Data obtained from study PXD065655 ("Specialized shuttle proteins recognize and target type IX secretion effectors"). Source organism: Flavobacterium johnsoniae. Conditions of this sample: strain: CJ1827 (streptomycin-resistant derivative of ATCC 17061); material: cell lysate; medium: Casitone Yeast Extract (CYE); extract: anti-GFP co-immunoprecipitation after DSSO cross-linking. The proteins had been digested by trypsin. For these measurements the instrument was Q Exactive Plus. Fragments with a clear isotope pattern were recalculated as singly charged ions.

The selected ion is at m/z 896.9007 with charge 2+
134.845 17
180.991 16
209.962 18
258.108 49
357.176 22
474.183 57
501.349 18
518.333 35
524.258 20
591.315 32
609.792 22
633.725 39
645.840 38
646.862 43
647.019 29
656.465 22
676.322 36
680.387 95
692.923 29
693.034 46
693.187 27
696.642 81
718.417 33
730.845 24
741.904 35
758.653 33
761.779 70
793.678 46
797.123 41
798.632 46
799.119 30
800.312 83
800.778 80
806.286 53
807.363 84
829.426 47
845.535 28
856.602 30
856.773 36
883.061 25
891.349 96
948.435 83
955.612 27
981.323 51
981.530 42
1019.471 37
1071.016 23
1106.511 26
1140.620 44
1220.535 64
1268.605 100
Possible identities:
1. SEQEVNSASNANAGTE[+57.0215]K [35%]
2. other [65%]
Neutral mass: 1791.787 Da
Ion assignments: b_4 474.18; y_6 676.32; y_9 948.44; y_10 1019.47; y_11 1106.51; y_12 1220.54